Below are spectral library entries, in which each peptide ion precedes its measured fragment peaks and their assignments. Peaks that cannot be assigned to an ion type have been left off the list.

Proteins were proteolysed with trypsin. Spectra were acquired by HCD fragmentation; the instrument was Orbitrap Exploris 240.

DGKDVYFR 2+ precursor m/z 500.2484
120.081 404 imm F
136.076 143 imm Y
158.092 52 y1-NH3
175.119 265 y1
186.124 206 internal GK
283.140 102 b3-H2O
322.187 83 y2
398.170 60 b4-H2O
405.710 76 y6-NH3++
414.225 146 y6++
416.179 123 b4
442.735 207 y7++
485.251 257 y3
491.242 56 precursor-H2O++
584.319 352 y4
699.347 999 y5
Certainty: 99%

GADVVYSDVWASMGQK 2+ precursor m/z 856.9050
101.071 191 a2
129.066 185 b2
129.102 417 y1-H2O
136.076 257 imm Y
147.113 166 y1
244.093 971 b3
315.167 743 y3-NH3
332.193 191 y3
343.162 957 b4
414.235 228 a5
442.231 273 b5
463.235 190 y4
550.266 449 y5
621.303 360 y6
807.383 409 y7
906.452 229 y8
1021.478 221 y9
1108.511 699 y10
1271.573 999 y11
1370.644 383 y12
Certainty: 99%

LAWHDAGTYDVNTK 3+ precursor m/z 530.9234
110.071 439 imm H
129.102 333 y1-H2O
130.086 146 y1-NH3
136.076 999 imm Y
147.113 257 y1
157.134 464 a2
159.092 161 imm W
185.129 246 b2
216.098 179 internal NT
248.161 154 y2
324.148 142 internal WH
362.204 260 y3
461.272 367 y4
510.210 135 internal AWHD
576.298 794 y5
601.775 126 y11-H2O++
602.276 143 y11-H2O++ M+1
610.780 324 y11++
695.312 135 y12-NH3++
730.333 120 y13-H2O++
739.365 389 y6
751.354 183 b7
834.391 175 b8-H2O
852.403 118 b8
968.474 126 y9
1083.495 206 y10
Certainty: 99%